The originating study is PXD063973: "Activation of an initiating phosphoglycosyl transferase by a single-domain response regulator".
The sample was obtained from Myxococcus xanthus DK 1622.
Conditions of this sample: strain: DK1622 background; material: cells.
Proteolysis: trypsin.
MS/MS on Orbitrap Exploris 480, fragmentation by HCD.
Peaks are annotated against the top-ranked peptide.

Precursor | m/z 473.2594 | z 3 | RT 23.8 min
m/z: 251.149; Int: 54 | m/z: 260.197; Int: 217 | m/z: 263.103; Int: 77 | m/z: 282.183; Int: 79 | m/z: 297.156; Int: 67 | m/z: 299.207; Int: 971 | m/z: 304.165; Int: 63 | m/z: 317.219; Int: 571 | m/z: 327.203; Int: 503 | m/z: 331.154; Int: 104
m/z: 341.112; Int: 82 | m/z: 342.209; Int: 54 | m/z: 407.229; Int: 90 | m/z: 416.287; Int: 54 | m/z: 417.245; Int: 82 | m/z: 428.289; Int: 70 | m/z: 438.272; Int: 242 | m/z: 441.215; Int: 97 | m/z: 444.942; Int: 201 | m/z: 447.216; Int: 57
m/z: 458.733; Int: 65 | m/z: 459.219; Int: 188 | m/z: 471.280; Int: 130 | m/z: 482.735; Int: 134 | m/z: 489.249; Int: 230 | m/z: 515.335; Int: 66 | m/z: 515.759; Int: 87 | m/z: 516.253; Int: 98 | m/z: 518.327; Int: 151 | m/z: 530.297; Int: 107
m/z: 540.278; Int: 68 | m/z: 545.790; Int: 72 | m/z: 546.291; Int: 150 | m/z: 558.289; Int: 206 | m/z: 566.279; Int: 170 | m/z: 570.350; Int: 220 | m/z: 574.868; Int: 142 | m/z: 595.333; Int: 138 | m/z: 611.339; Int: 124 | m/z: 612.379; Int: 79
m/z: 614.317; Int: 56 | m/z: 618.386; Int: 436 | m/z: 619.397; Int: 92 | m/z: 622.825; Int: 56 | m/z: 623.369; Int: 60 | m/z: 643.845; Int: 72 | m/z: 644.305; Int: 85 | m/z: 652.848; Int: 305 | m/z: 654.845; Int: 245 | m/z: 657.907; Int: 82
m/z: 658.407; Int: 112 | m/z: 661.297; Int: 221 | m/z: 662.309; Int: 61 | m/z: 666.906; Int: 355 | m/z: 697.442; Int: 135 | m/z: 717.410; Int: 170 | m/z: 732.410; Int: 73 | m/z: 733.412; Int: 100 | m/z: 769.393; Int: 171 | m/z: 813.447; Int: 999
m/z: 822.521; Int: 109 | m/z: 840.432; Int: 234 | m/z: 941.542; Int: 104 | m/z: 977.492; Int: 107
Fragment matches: 304.165 is y2 +ER, 417.245 is y3 +L, 546.291 is y4 +E, 813.447 is y7 +PAV, 407.229 is y7++, 941.542 is y8 +K, 471.280 is y8++, 595.333 is y10++ +FT, 652.848 is y11++ +D, 643.845 is y11-H2O++, 459.219 is b4-H2O, 327.203 is internal TKP
Peptide call: LDFTKPAVELER
Probability correct: 0.99
Modified residues: none | Elemental formula: C64H104N16O20 | Calculated monoisotopic mass: 1416.7613 Da | Bond coverage: 7 of 11 | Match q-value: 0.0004 | Protein match: Methionyl-tRNA formyltransferase (fmt, Q1DCG7) | Protein positions: 213-224 | Species: Myxococcus xanthus | Precursor neutral mass: 1416.756 Da